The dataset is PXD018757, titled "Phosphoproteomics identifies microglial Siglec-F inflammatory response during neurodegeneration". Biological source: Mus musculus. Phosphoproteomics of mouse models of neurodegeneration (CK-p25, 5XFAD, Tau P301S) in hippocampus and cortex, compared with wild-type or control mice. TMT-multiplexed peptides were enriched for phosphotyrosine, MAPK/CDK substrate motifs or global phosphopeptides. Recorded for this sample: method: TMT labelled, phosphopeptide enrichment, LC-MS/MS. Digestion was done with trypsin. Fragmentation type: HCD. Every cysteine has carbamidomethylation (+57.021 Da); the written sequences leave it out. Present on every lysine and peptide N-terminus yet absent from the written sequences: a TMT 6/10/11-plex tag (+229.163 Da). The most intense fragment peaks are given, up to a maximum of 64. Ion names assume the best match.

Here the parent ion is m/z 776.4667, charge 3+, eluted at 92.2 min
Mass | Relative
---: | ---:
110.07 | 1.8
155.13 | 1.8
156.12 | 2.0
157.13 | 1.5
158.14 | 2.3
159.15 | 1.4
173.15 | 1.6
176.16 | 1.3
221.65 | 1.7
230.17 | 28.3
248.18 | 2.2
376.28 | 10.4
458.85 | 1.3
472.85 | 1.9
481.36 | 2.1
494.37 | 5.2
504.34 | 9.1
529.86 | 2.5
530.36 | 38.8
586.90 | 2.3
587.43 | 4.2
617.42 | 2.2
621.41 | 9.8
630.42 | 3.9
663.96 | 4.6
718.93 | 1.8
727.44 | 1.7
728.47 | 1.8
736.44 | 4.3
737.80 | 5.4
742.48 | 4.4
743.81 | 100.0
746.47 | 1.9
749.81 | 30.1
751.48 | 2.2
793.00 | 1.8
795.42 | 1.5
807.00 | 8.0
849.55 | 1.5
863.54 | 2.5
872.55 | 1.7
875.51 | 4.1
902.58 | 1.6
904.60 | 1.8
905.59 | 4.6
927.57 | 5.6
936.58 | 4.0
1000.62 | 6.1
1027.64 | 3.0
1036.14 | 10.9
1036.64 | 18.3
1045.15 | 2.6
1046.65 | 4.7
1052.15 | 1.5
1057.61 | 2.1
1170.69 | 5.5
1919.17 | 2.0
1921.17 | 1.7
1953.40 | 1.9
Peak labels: y1 at 376.28, y2 at 504.34, y3 at 617.42, y4 at 746.47, y5 at 875.51, b1 at 587.43, b2++ at 472.85, b3++ at 530.36, b4++ at 586.90, y7-H3PO4 at 1057.61, y8-H3PO4 at 1170.69, b5-H3PO4++ at 621.41, b7-H3PO4++ at 742.48, b8-H3PO4++ at 807.00, b9-H3PO4++ at 863.54, b10-H3PO4++ at 927.57, p-H3PO4+++ at 743.81, cleaved tag at 230.17
Interpretation: KKDLS(ph)LEEIQK
Confidence: 0.99
Not ruled out: none
Formula: C90[13C]16H184N19[15N]4O31P; Monoisotopic mass: 2326.3684 Da; Precursor mass error: +4.2 ppm; Share of listed intensity explained: 61%; Bond coverage: 9 of 10; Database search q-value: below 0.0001; Neutral mass: 2326.378 Da; Order not fixed by the main ion series: S5-L6